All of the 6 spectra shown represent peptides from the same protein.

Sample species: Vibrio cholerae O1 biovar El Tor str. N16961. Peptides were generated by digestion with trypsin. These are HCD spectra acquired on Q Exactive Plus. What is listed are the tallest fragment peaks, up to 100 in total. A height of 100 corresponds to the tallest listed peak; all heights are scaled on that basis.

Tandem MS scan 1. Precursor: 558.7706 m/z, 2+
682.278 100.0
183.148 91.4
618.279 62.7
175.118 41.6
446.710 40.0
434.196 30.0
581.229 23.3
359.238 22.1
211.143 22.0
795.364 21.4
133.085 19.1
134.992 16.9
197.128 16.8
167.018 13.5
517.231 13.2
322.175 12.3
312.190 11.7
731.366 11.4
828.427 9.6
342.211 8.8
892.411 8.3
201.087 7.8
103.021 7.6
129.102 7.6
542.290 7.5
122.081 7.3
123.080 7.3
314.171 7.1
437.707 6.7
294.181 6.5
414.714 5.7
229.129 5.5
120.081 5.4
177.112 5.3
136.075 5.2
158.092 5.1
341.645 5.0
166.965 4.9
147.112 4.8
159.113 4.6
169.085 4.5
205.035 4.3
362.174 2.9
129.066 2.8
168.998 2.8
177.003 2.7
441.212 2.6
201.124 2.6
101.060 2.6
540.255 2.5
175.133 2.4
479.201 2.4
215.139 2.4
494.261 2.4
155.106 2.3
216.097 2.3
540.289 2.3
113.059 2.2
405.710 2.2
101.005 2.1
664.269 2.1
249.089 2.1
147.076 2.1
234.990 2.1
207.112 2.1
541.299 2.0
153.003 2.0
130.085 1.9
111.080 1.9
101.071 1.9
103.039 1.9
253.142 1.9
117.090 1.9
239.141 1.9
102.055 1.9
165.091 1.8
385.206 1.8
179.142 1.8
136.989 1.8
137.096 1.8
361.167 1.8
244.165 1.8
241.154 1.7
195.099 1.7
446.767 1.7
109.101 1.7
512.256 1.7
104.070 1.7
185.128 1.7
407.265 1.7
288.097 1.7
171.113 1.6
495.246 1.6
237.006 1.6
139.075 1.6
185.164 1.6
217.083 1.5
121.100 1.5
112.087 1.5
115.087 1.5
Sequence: [Gln->pyro-Glu]-QIPITM[Oxidation]GSDR
How sure: 99%
Identified fragments:
* 175.12 = y1
* 434.20 = y4
* 581.23 = y5
* 682.28 = y6
* 341.65 = y6(2+)
* 795.36 = y7
* 892.41 = y8
* 446.71 = y8(2+)
* 322.18 = b3
* 158.09 = y1-NH3
* 517.23 = y5-CH4SO
* 618.28 = y6-CH4SO
* 664.27 = y6-H2O
* 731.37 = y7-CH4SO
* 414.71 = y8-CH4SO(2+)
* 437.71 = y8-H2O(2+)
* 207.11 = b2-H2O
* 197.13 = a2
* 294.18 = a3
* 312.19 = int. PIT
* 362.17 = int. ITM[Oxidation]
* 101.07 = Imm-Q
* 112.09 = Imm-R-NH3

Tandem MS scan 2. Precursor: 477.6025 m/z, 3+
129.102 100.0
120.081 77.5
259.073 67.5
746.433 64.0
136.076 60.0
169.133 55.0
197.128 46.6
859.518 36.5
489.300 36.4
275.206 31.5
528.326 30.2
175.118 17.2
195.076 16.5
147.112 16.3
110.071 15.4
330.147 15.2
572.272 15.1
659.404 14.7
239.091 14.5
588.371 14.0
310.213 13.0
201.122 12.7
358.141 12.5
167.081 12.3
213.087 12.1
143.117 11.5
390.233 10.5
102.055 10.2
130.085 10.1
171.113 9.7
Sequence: EM[Oxidation]VPVLSAVVDKK
How sure: 99%
Identified fragments:
* 147.11 = y1
* 275.21 = y2
* 390.23 = y3
* 489.30 = y4
* 588.37 = y5
* 659.40 = y6
* 746.43 = y7
* 859.52 = y8
* 528.33 = y10(2+)
* 572.27 = b5
* 129.10 = y1-H2O
* 130.09 = y1-NH3
* 213.09 = b2-CH4SO
* 259.07 = b2-H2O
* 358.14 = b3-H2O
* 102.06 = a1
* 143.12 = int. AV-CO
* 169.13 = int. VP-CO
* 171.11 = int. AV
* 197.13 = int. VP
* 201.12 = int. LS
* 310.21 = int. PVL

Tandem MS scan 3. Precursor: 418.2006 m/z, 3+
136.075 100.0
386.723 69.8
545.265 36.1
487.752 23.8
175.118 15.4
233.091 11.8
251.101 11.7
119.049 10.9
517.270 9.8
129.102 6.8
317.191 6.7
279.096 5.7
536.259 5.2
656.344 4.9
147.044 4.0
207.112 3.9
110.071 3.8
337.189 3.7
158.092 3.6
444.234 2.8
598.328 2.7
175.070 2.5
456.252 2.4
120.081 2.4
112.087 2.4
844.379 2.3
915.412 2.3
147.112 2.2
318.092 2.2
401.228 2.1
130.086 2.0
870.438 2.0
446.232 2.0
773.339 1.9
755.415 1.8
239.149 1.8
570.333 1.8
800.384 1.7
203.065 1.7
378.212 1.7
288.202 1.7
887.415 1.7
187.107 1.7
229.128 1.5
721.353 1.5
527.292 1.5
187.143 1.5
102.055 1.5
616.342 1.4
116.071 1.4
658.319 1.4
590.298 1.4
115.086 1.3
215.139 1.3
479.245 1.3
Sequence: YDSDVRAEAAR
How sure: 99%
Identified fragments:
* 175.12 = y1
* 317.19 = y3
* 446.23 = y4
* 517.27 = y5
* 337.19 = y6(2+)
* 386.72 = y7(2+)
* 444.23 = y8(2+)
* 487.75 = y9(2+)
* 545.27 = y10(2+)
* 279.10 = b2
* 158.09 = y1-NH3
* 229.13 = y2-NH3
* 656.34 = y6-NH3
* 755.42 = y7-NH3
* 378.21 = y7-NH3(2+)
* 870.44 = y8-NH3
* 536.26 = y10-H2O(2+)
* 251.10 = a2
* 175.07 = int. DS-CO
* 203.07 = int. DS
* 318.09 = int. DSD
* 456.25 = int. VRAE
* 102.06 = Imm-E
* 112.09 = Imm-R-NH3
* 136.08 = Imm-Y

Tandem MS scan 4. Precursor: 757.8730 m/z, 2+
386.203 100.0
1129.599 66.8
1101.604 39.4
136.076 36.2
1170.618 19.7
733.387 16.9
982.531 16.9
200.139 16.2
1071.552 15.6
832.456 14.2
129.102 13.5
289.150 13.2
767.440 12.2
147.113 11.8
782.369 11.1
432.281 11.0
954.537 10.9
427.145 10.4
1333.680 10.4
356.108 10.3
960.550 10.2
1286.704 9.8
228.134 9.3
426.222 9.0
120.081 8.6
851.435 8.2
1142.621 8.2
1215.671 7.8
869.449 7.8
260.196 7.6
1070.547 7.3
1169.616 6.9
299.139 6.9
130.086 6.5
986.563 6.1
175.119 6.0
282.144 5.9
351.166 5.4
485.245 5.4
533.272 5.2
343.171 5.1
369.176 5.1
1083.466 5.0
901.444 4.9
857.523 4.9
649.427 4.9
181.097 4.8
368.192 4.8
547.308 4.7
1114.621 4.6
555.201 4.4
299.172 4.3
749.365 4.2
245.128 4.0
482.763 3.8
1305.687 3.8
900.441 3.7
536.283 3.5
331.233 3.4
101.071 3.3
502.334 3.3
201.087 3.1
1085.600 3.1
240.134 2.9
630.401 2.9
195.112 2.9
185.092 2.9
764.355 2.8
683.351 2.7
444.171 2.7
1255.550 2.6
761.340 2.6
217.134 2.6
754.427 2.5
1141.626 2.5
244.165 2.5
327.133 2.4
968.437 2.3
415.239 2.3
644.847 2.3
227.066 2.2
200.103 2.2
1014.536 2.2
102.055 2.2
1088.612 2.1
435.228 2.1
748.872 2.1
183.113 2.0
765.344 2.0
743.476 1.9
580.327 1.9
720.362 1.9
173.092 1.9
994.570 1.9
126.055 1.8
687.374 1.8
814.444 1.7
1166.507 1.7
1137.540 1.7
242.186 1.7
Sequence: [Gln->pyro-Glu]-QDEAQKVWDTALK
How sure: 90%
Identified fragments:
* 147.11 = y1
* 260.20 = y2
* 331.23 = y3
* 432.28 = y4
* 547.31 = y5
* 733.39 = y6
* 832.46 = y7
* 960.55 = y8
* 1088.61 = y9
* 580.33 = y10(2+)
* 644.85 = y11(2+)
* 227.07 = b2
* 356.11 = b3
* 427.15 = b4
* 555.20 = b5
* 782.37 = b7
* 968.44 = b8
* 1083.47 = b9
* 1255.55 = b11
* 129.10 = y1-H2O
* 130.09 = y1-NH3
* 242.19 = y2-H2O
* 814.44 = y7-H2O
* 1141.63 = y10-H2O
* 1142.62 = y10-NH3
* 764.36 = b7-H2O
* 765.34 = b7-NH3
* 1166.51 = b10-H2O
* 748.87 = precursor-H2O(2+)
* 749.37 = precursor-NH3(2+)
* 444.17 = int. DEAQ
* 101.07 = Imm-Q
* 102.06 = Imm-E

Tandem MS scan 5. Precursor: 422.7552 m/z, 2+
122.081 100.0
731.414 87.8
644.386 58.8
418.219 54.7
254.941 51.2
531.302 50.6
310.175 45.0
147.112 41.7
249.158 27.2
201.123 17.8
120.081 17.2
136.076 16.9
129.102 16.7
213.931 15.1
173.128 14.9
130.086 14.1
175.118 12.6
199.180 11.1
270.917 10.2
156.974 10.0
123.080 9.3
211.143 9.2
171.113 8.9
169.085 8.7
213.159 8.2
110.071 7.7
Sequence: ISLIGWR
How sure: 99%
Identified fragments:
* 175.12 = y1
* 418.22 = y3
* 531.30 = y4
* 644.39 = y5
* 731.41 = y6
* 201.12 = b2
* 173.13 = a2
* 171.11 = int. IG

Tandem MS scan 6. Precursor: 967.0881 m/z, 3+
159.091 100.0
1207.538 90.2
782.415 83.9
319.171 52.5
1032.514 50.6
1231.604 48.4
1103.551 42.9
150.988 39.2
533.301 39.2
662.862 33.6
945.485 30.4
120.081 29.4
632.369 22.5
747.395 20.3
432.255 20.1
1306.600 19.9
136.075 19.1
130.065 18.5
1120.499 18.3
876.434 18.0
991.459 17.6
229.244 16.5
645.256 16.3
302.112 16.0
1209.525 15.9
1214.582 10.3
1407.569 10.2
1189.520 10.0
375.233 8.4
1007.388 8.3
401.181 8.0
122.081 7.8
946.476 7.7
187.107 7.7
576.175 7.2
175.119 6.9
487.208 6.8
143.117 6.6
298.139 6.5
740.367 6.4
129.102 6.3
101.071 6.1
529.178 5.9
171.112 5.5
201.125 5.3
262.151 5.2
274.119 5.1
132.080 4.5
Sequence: QTDSMVETDWVDWVSEDEDVTIGSR
How sure: 99%
Identified fragments:
* 175.12 = y1
* 262.15 = y2
* 319.17 = y3
* 432.26 = y4
* 533.30 = y5
* 632.37 = y6
* 747.40 = y7
* 876.43 = y8
* 991.46 = y9
* 1120.50 = y10
* 1207.54 = y11
* 1306.60 = y12
* 1007.39 = b9
* 1407.57 = b12
* 1189.52 = y11-H2O
* 645.26 = b6-NH3
* 101.07 = a1
* 143.12 = int. IG-CO
* 171.11 = int. IG
* 187.11 = int. VS
* 274.12 = int. DW-CO
* 302.11 = int. DW
* 401.18 = int. DWV
* 159.09 = Imm-W

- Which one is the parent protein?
  Outer membrane protein assembly factor BamC (bamC, Q9KQ48).

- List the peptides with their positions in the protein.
  QDEAQKVWDTALK (105-117), QTDSMVETDWVDWVSEDEDVTIGSR (129-153), ISLIGWR (169-175), YDSDVRAEAAR (203-213), QIPITMGSDR (221-230), EMVPVLSAVVDKK (327-339).

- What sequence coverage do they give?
  79 of 339 residues; coverage 23%.